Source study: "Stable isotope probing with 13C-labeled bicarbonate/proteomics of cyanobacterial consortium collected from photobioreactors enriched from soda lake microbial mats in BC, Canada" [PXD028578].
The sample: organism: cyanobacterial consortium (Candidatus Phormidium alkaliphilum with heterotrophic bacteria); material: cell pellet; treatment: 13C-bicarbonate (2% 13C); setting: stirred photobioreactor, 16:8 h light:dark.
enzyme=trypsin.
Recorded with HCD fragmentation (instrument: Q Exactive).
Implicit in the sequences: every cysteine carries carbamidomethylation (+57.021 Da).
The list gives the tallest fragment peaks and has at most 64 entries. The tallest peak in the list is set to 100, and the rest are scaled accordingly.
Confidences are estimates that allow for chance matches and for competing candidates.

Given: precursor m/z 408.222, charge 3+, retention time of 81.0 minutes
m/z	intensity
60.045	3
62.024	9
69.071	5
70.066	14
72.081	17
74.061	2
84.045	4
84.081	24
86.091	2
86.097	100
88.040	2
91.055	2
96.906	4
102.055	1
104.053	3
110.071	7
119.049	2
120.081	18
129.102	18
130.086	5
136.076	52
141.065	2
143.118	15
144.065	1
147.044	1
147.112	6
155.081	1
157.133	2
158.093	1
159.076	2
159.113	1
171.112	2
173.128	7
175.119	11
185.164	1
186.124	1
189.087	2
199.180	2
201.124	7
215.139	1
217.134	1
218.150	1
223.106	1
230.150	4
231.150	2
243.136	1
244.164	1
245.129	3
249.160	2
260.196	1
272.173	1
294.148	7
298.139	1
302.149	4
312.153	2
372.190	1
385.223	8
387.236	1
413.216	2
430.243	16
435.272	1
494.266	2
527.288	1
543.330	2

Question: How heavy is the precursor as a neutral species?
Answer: 1221.644 Da, calculated as (m/z − 1.00728) × 3.

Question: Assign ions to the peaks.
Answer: 147.112 -> y(1), 74.061 -> y(1)^2, 294.148 -> y(2), 494.266 -> y(4), 186.124 -> b(2), 430.243 -> b(4), 543.330 -> b(5), 272.173 -> b(5)^2, 129.102 -> y(1)-H2O, 130.086 -> y(1)-NH3, 230.150 -> y(2)-CH4SO, 413.216 -> b(4)-NH3, 155.081 -> internal-GP, 173.128 -> internal-SL-CO, 201.124 -> internal-SL, 217.134 -> internal-PF-CO, 245.129 -> internal-PF, 302.149 -> internal-GPF, 60.045 -> imm S, 70.066 -> imm P, 84.081 -> imm K-NH3, 86.097 -> imm L/I, 88.040 -> imm D, 104.053 -> imm M, 120.081 -> imm F

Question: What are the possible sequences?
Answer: {"KGPFIADSLM[+15.9949]K": 0.98}